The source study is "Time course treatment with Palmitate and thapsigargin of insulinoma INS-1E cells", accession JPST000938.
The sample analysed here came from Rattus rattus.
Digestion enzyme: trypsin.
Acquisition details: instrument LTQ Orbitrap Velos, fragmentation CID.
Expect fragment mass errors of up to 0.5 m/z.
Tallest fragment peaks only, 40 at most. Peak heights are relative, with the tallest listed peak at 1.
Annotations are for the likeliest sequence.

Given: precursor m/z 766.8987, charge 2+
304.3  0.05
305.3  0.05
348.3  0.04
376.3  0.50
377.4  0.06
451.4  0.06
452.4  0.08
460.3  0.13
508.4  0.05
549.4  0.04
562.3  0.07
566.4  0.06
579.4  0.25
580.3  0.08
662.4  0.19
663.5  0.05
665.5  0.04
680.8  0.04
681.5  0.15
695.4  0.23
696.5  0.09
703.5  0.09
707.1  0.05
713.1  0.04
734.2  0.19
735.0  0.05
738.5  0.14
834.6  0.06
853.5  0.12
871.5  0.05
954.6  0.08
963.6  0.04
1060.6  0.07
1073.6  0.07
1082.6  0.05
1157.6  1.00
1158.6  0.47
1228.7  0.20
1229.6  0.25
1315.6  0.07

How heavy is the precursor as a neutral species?
By the relation M = (m/z − 1.00728) × 2, M is 1531.783 Da.

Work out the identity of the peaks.
348.3	a1
376.3	b1
377.4	b1 isotope
460.3	y4
579.4	y11++
662.4	y6
663.5	y6 isotope
681.5	b4-H2O
738.5	b5-H2O
834.6	y8
853.5	b6-H2O
871.5	b6
963.6	y9
1060.6	y10
1073.6	b8
1157.6	y11
1158.6	y11 isotope
1229.6	a10

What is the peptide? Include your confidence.
1. [iTRAQ8plex]-APPEGDSDLATR, probability 98%

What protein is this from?
Neurobeachin-like 2 (Nbeal2, A0A8I6A0G8, Rattus norvegicus), residues 352 to 363.

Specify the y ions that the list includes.
y4, y6, y8, y9, y10 and y11.

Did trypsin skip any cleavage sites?
Missed cleavages: none.

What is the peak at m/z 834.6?
Ion: y8. m/z: 834.6. Corresponds to the last 8 residues (GDSDLATR), charge 1+.